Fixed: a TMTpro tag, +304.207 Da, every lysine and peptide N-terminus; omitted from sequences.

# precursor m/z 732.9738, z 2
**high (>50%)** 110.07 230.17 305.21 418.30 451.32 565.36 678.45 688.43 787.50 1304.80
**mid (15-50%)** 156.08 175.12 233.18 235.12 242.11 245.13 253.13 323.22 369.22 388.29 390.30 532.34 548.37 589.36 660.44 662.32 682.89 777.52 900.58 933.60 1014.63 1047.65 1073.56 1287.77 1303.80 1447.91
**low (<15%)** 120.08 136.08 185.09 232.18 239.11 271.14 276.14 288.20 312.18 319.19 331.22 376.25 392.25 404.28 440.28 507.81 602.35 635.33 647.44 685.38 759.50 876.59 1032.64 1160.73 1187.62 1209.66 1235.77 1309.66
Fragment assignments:
451.32,y(1)
565.36,y(2)
678.45,y(3)
777.52,y(4)
876.59,y(5)
933.60,y(6)
1047.65,y(7)
418.30,b(1)
532.34,b(2)
589.36,b(3)
688.43,b(4)
787.50,b(5)
900.58,b(6)
1014.63,b(7)
660.44,y(3)-H2O
759.50,y(4)-H2O
390.30,a(1)
271.14,int(NGV)
305.21,tag ion
Candidates, best first:
* LNGVVLNK - 99%
Modified residues: only the fixed ones
Molecular formula: C54[13C]14H119N13[15N]4O17
Calculated mass: 1463.9321 Da
Error: +0.7 ppm
Cleavages seen: 7 of 7
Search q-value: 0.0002
Measured neutral mass: 1463.933 Da
Stretches of unproven order: none

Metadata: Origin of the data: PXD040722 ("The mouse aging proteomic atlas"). The sample under study is from Mus musculus. The sample was digested using trypsin. Instrument used: Orbitrap Fusion Lumos.